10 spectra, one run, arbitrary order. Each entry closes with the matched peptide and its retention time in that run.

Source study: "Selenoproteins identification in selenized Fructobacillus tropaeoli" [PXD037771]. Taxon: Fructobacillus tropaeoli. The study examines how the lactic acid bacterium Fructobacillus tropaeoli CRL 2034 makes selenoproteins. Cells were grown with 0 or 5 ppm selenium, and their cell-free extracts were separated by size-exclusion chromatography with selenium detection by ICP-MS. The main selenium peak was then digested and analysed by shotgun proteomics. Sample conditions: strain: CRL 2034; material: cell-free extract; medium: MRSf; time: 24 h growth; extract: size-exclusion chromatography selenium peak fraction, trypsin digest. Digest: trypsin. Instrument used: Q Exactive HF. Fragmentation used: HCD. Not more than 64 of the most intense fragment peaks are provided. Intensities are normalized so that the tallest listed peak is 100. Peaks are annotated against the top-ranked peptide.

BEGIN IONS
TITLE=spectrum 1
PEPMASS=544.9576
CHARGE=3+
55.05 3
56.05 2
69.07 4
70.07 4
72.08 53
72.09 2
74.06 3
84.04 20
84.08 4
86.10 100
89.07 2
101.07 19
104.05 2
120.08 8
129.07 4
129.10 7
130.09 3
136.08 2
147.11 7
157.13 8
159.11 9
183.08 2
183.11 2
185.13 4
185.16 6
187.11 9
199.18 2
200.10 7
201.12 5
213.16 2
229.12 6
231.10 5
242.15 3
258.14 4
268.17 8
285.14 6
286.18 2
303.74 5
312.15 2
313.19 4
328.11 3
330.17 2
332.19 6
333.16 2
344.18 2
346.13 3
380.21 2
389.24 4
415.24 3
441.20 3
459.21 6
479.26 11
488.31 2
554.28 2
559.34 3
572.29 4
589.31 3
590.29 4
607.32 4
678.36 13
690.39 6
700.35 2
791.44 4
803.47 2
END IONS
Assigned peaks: 147.11 [y1]; 74.06 [y1++]; 332.19 [y3]; 479.26 [y4]; 607.32 [y5]; 678.36 [y6]; 791.44 [y7]; 229.12 [b2]; 330.17 [b3]; 459.21 [b4]; 572.29 [b5]; 700.35 [b6]; 129.10 [y1-H2O]; 130.09 [y1-NH3]; 258.14 [y2-NH3]; 590.29 [y5-NH3]; 312.15 [b3-H2O]; 441.20 [b4-H2O]; 554.28 [b5-H2O]; 201.12 [a2]; 157.13 [internal-AI-CO]; 185.13 [internal-AI]; 200.10 [internal-QA]; 231.10 [internal-TE]; 242.15 [internal-LQ]; 313.19 [internal-LQA]; 328.11 [internal-DTE-H2O]; 333.16 [internal-QFG]; 344.18 [internal-TEL]; 346.13 [internal-DTE]; 84.04 [E-H2O immonium]; 84.08 [K-NH3 immonium]; 86.10 [L/I immonium]; 101.07 [Q immonium]; 120.08 [F immonium]
Best candidate: LDTELQAAIAQFGQK (0.99)
Elution time: 59.4 minutes

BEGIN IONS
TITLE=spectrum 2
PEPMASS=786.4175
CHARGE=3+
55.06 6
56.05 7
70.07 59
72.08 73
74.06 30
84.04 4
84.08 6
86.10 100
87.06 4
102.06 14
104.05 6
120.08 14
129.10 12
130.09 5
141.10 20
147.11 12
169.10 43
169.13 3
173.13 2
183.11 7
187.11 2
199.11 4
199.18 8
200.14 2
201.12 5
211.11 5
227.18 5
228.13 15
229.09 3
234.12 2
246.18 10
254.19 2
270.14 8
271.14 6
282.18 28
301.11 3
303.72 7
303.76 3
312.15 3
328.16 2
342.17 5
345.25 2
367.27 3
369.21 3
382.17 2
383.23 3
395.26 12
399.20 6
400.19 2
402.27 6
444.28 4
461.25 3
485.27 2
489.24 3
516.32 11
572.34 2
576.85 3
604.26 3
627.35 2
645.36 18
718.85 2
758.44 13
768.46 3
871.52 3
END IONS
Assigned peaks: 147.11 [y1]; 74.06 [y1++]; 246.18 [y2]; 345.25 [y3]; 173.13 [y3++]; 402.27 [y4]; 516.32 [y5]; 645.36 [y6]; 758.44 [y7]; 871.52 [y8]; 576.85 [y11++]; 228.13 [b2]; 342.17 [b3]; 489.24 [b4]; 604.26 [b5]; 129.10 [y1-H2O]; 130.09 [y1-NH3]; 627.35 [y6-H2O]; 211.11 [b2-NH3]; 200.14 [a2]; 461.25 [a4]; 141.10 [internal-PA-CO]; 169.10 [internal-PA]; 183.11 [internal-VT-H2O]; 199.11 [internal-TP]; 199.18 [internal-LL-CO]; 201.12 [internal-VT]; 227.18 [internal-LL]; 229.09 [internal-NN]; 270.14 [internal-TPA]; 271.14 [internal-NGV]; 282.18 [internal-PAL]; 301.11 [internal-ENG]; 369.21 [internal-VTPA]; 383.23 [internal-TPAL]; 395.26 [internal-PALL]; 70.07 [P immonium]; 72.08 [V immonium]; 84.04 [E-H2O immonium]; 84.08 [K-NH3 immonium]; 86.10 [L/I immonium]; 87.06 [N immonium]; 102.06 [E immonium]; 120.08 [F immonium]
Best candidate: LNNFDNGTEVTPALLIENGVVK (0.99)
Elution time: 63.9 minutes

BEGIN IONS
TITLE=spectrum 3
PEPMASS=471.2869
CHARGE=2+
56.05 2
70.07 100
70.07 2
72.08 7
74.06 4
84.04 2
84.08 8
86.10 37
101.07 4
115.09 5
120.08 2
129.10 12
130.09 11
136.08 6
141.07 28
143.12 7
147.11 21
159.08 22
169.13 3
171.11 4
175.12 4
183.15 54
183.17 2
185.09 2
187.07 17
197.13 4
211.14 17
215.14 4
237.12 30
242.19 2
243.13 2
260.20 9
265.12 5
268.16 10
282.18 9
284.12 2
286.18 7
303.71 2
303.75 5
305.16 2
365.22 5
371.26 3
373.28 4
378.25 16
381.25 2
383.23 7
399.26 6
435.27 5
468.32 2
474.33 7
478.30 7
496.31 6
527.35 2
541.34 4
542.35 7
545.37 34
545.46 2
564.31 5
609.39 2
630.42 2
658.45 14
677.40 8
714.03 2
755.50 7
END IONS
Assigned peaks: 147.11 [y1]; 260.20 [y2]; 373.28 [y3]; 474.33 [y4]; 545.37 [y5]; 658.45 [y6]; 755.50 [y7]; 378.25 [y7++]; 187.07 [b2]; 284.12 [b3]; 129.10 [y1-H2O]; 130.09 [y1-NH3]; 242.19 [y2-H2O]; 527.35 [y5-H2O]; 159.08 [a2]; 183.15 [internal-PI-CO]; 197.13 [internal-TL-H2O]; 211.14 [internal-PI]; 215.14 [internal-TL]; 268.16 [internal-IAT-H2O]; 282.18 [internal-PIA]; 286.18 [internal-IAT]; 383.23 [internal-PIAT]; 399.26 [internal-IATL]; 496.31 [internal-PIATL]; 609.39 [internal-PIATLL]; 70.07 [P immonium]; 74.06 [T immonium]; 84.08 [K-NH3 immonium]; 86.10 [L/I immonium]
Best candidate: ADPIATLLK (0.99)
Elution time: 53.9 minutes

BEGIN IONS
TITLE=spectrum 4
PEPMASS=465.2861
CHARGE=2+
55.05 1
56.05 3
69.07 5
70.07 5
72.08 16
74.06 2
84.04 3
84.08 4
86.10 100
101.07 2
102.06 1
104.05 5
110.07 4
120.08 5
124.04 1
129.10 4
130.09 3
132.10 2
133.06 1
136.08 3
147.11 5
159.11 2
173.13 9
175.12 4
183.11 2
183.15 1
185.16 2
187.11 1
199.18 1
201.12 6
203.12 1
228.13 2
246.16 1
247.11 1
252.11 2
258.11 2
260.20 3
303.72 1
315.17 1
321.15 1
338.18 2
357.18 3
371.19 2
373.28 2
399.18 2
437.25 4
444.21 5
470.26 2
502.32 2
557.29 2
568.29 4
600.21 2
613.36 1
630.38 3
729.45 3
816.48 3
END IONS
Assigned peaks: 147.11 [y1]; 260.20 [y2]; 373.28 [y3]; 502.32 [y4]; 630.38 [y5]; 729.45 [y6]; 816.48 [y7]; 201.12 [b2]; 557.29 [b5]; 129.10 [y1-H2O]; 130.09 [y1-NH3]; 613.36 [y5-NH3]; 183.11 [b2-H2O]; 173.13 [a2]; 159.11 [internal-SV-CO]; 187.11 [internal-SV]; 228.13 [internal-VQ]; 258.11 [internal-QE]; 315.17 [internal-SVQ]; 357.18 [internal-VQE]; 371.19 [internal-QEI]; 444.21 [internal-SVQE]; 470.26 [internal-VQEI]; 72.08 [V immonium]; 84.04 [E-H2O immonium]; 84.08 [K-NH3 immonium]; 86.10 [L/I immonium]; 101.07 [Q immonium]; 102.06 [E immonium]
Best candidate: ISVQEIIK (0.99)
Elution time: 46.9 minutes

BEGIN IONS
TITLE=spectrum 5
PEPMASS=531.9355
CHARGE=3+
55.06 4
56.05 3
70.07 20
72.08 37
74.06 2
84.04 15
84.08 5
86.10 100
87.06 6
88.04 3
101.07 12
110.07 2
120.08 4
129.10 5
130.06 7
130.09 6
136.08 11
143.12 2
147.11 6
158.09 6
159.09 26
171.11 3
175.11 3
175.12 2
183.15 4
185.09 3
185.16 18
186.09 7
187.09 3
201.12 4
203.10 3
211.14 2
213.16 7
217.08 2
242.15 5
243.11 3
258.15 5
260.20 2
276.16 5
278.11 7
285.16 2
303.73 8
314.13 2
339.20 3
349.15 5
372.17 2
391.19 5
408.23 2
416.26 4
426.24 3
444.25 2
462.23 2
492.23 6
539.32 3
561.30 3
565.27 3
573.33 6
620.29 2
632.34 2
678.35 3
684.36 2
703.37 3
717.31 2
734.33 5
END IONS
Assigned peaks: 147.11 [y1]; 74.06 [y1++]; 276.16 [y2]; 492.23 [y4]; 620.29 [y5]; 734.33 [y6]; 213.16 [b2]; 561.30 [b5]; 129.10 [y1-H2O]; 130.09 [y1-NH3]; 258.15 [y2-H2O]; 187.09 [y3-H2O++]; 717.31 [y6-NH3]; 185.16 [a2]; 158.09 [internal-NA-CO]; 186.09 [internal-NA]; 217.08 [internal-TD]; 243.11 [internal-NQ]; 278.11 [internal-YN]; 349.15 [internal-YNA]; 372.17 [internal-NAW]; 72.08 [V immonium]; 84.04 [E-H2O immonium]; 84.08 [K-NH3 immonium]; 86.10 [L/I immonium]; 87.06 [N immonium]; 88.04 [D immonium]; 101.07 [Q immonium]; 136.08 [Y immonium]; 159.09 [W immonium]
Best candidate: VLYNAWLNQTDEK (0.99)
Elution time: 50.9 minutes

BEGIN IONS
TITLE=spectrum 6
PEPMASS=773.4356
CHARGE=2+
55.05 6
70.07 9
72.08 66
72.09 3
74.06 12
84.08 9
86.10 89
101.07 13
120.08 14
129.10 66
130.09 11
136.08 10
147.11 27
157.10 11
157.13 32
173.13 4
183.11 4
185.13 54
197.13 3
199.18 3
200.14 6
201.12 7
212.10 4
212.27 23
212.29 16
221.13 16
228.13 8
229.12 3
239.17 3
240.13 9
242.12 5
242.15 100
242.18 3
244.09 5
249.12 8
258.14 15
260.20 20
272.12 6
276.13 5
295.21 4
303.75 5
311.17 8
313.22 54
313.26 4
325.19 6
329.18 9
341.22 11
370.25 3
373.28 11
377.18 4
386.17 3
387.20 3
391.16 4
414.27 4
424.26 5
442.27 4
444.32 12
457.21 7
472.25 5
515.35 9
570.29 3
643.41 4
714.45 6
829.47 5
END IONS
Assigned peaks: 147.11 [y1]; 260.20 [y2]; 373.28 [y3]; 444.32 [y4]; 515.35 [y5]; 643.41 [y6]; 714.45 [y7]; 829.47 [y8]; 185.13 [b2]; 242.15 [b3]; 341.22 [b4]; 442.27 [b5]; 129.10 [y1-H2O]; 130.09 [y1-NH3]; 424.26 [b5-H2O]; 157.13 [a2]; 313.22 [a4]; 414.27 [a5]; 157.10 [internal-GV]; 173.13 [internal-VT-CO]; 183.11 [internal-VT-H2O]; 201.12 [internal-VT]; 221.13 [internal-TF-CO]; 228.13 [internal-AGV]; 240.13 [internal-GVT-H2O]; 244.09 [internal-QD]; 249.12 [internal-TF]; 258.14 [internal-GVT]; 276.13 [internal-FQ]; 329.18 [internal-AGVT]; 377.18 [internal-TFQ]; 386.17 [internal-DAQA]; 72.08 [V immonium]; 74.06 [T immonium]; 84.08 [K-NH3 immonium]; 86.10 [L/I immonium]; 101.07 [Q immonium]; 120.08 [F immonium]
Best candidate: LAGVTFQDAQAALIK (0.99)
Elution time: 55.6 minutes

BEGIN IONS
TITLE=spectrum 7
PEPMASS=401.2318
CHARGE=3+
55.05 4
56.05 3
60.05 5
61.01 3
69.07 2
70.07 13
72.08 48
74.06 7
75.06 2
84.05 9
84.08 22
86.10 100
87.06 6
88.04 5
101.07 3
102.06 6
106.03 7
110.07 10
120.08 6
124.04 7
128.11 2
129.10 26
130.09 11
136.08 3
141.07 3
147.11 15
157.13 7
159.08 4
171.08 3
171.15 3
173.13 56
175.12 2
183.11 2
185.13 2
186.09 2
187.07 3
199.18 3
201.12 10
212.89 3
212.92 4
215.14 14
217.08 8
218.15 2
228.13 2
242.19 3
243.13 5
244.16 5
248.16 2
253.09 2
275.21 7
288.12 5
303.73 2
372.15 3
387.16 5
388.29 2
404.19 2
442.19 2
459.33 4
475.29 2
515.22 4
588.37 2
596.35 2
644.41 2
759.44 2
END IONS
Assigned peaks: 147.11 [y1]; 74.06 [y1++]; 275.21 [y2]; 388.29 [y3]; 459.33 [y4]; 644.41 [y6]; 759.44 [y7]; 201.12 [b2]; 129.10 [y1-H2O]; 130.09 [y1-NH3]; 183.11 [b2-H2O]; 60.05 [a1]; 173.13 [a2]; 157.13 [internal-AI-CO]; 185.13 [internal-AI]; 186.09 [internal-GQ]; 215.14 [internal-LE-CO]; 242.19 [internal-IK]; 243.13 [internal-LE]; 372.15 [internal-DGQA]; 84.05 [E-H2O immonium]; 84.08 [K-NH3 immonium]; 86.10 [L/I immonium]; 88.04 [D immonium]; 101.07 [Q immonium]; 102.06 [E immonium]
Best candidate: SLLEDGQAIKK (0.99)
Probably co-isolated: RDDQVINLTK, charge 3, m/z 401.22; its peaks: 248.16 [y2]; 387.16 [b3]; 475.29 [y4]; 515.22 [b4]; 588.37 [y5]
Elution time: 33.9 minutes

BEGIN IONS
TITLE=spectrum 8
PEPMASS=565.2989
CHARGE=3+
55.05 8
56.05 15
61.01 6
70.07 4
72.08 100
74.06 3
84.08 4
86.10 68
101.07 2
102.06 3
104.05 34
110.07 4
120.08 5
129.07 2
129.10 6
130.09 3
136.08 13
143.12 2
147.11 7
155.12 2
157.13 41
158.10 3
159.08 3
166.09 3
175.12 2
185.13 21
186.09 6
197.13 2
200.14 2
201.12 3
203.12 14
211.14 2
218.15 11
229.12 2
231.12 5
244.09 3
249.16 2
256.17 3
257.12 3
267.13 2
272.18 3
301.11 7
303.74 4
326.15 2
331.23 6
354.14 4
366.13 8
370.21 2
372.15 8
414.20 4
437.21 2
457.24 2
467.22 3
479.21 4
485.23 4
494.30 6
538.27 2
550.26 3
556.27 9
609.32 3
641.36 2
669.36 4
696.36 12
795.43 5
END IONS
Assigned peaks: 147.11 [y1]; 74.06 [y1++]; 218.15 [y2]; 331.23 [y3]; 494.30 [y4]; 609.32 [y5]; 696.36 [y6]; 795.43 [y7]; 185.13 [b2]; 256.17 [b3]; 370.21 [b5]; 556.27 [b7]; 669.36 [b8]; 129.10 [y1-H2O]; 130.09 [y1-NH3]; 200.14 [y2-H2O]; 201.12 [y2-NH3]; 538.27 [b7-H2O]; 157.13 [a2]; 641.36 [a8]; 101.07 [internal-AG-CO]; 129.07 [internal-AG]; 186.09 [internal-AGG]; 203.12 [internal-VM-CO]; 229.12 [internal-DL]; 231.12 [internal-VM]; 244.09 [internal-GAD]; 257.12 [internal-AGGA]; 301.11 [internal-GGAD]; 366.13 [internal-SDY]; 479.21 [internal-SDYL]; 72.08 [V immonium]; 84.08 [K-NH3 immonium]; 86.10 [L/I immonium]; 104.05 [M immonium]; 136.08 [Y immonium]
Best candidate: ALAGGADLVMVSDYLAK (0.99)
Elution time: 63.6 minutes

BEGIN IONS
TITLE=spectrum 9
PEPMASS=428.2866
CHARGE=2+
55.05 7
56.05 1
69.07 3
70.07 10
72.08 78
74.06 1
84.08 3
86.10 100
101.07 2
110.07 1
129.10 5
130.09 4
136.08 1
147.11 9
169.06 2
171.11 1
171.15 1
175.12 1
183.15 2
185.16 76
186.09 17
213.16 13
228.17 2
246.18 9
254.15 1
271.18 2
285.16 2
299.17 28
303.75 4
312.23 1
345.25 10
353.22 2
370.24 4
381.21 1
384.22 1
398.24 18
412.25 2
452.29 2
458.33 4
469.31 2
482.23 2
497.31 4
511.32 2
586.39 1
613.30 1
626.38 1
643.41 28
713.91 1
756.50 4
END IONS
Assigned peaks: 147.11 [y1]; 246.18 [y2]; 345.25 [y3]; 458.33 [y4]; 586.39 [y5]; 643.41 [y6]; 756.50 [y7]; 213.16 [b2]; 398.24 [b4]; 511.32 [b5]; 129.10 [y1-H2O]; 130.09 [y1-NH3]; 228.17 [y2-H2O]; 626.38 [y6-NH3]; 381.21 [b4-NH3]; 185.16 [a2]; 370.24 [a4]; 171.11 [internal-IG]; 186.09 [internal-GQ]; 299.17 [internal-IGQ]; 312.23 [internal-IVV]; 412.25 [internal-IGQI]; 72.08 [V immonium]; 84.08 [K-NH3 immonium]; 86.10 [L/I immonium]; 101.07 [Q immonium]
Best candidate: VIGQIVVK (0.99)
Elution time: 39.1 minutes

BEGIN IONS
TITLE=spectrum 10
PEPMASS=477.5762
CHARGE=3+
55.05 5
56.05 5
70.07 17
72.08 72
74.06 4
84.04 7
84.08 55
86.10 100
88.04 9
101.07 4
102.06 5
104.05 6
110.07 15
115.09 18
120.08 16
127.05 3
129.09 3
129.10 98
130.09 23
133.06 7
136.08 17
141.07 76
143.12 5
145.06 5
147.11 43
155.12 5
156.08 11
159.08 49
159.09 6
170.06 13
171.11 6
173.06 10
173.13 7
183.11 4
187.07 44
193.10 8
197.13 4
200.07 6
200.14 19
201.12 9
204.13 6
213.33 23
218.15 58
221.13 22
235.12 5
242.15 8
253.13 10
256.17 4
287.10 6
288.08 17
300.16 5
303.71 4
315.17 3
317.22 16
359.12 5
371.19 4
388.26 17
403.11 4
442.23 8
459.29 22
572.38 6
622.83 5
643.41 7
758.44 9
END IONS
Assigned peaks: 147.11 [y1]; 74.06 [y1++]; 218.15 [y2]; 317.22 [y3]; 388.26 [y4]; 459.29 [y5]; 572.38 [y6]; 643.41 [y7]; 758.44 [y8]; 622.83 [y13++]; 187.07 [b2]; 359.12 [b4]; 129.10 [y1-H2O]; 130.09 [y1-NH3]; 200.14 [y2-H2O]; 201.12 [y2-NH3]; 159.08 [a2]; 143.12 [internal-AV-CO]; 145.06 [internal-DG-CO]; 171.11 [internal-AV]; 173.06 [internal-DG]; 242.15 [internal-AAV]; 256.17 [internal-ALA]; 288.08 [internal-DGD]; 300.16 [internal-DAL]; 315.17 [internal-DAK]; 371.19 [internal-DALA]; 403.11 [internal-DGDD]; 72.08 [V immonium]; 84.08 [K-NH3 immonium]; 86.10 [L/I immonium]; 88.04 [D immonium]
Best candidate: ADGDDAKDALAAVAK (0.99)
Elution time: 38.0 minutes